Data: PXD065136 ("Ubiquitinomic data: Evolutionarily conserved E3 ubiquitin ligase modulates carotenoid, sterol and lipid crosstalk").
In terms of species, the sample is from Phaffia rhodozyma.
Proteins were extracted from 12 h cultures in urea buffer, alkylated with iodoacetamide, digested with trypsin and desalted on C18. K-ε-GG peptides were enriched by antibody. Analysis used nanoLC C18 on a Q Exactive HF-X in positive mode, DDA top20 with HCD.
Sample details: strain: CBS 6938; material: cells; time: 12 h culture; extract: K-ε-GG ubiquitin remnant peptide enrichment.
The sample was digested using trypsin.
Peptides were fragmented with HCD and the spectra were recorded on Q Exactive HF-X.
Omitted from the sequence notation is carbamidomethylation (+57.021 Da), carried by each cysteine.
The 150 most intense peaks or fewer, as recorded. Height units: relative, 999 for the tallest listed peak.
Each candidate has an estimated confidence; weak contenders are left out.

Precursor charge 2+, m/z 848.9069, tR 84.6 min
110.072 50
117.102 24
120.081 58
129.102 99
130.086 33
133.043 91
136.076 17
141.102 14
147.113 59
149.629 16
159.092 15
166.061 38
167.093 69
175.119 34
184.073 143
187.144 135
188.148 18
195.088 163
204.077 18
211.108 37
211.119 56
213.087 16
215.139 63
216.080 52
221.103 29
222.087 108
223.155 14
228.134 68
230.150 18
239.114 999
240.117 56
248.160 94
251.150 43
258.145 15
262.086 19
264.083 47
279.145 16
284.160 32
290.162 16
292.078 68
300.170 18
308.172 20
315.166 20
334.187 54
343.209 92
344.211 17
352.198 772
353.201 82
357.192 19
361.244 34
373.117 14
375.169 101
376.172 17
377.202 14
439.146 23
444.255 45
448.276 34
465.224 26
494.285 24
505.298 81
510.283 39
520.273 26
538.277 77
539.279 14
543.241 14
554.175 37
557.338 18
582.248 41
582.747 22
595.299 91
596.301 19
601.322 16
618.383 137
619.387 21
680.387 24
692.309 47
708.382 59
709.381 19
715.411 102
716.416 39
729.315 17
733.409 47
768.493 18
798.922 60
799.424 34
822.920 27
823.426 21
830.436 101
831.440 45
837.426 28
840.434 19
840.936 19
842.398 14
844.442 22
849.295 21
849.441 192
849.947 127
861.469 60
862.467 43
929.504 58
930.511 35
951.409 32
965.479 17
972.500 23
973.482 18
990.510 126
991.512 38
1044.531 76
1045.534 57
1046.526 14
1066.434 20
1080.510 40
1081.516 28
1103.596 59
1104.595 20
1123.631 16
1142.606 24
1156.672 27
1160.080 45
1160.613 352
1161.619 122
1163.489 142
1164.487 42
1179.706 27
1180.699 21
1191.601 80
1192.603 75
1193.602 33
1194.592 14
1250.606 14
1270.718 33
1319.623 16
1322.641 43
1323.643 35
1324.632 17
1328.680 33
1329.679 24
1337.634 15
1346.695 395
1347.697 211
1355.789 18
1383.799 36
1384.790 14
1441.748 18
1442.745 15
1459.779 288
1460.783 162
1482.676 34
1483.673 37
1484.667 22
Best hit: TICMFDVDGTLTPAR [0.90]
Elemental formula: C72H117N19O24S2
Calculated monoisotopic mass: 1695.7960 Da
Precursor error: +1.9 ppm
Intensity explained: 16%
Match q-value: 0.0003
Organism: Phaffia rhodozyma
Assignments: 120.081 imm. F, 133.043 imm. C(cam), 175.119 y1, 187.144 a2, 188.148 a2 iso1, 215.139 b2, 343.209 y3, 344.211 y3 iso1, 375.169 b3, 376.172 b3 iso1, 444.255 y4, 557.338 y5, 715.411 y7, 716.416 y7 iso1, 830.436 y8, 831.440 y8 iso1, 929.504 y9, 930.511 y9 iso1, 1044.531 y10, 1045.534 y10 iso1, 1191.601 y11, 1192.603 y11 iso1, 1322.641 y12, 1323.643 y12 iso1, 1482.676 y13, 1483.673 y13 iso1, 1484.667 y13 iso2
Probable second peptide in the scan: THLWGIEQDLGSLTK (2+), giving 147.113 y1, 239.114 b2, 248.160 y2, 352.198 b3, 361.244 y3, 448.276 y4, 505.298 y5, 538.277 b4, 595.299 b5, 618.383 y6, 708.382 b6, 733.409 y7, 837.426 b7, 861.469 y8, 965.479 b8, 990.510 y9, 1080.510 b9, 1103.596 y10, 1160.613 y11, 1193.602 b10, 1346.695 y12, 1459.779 y13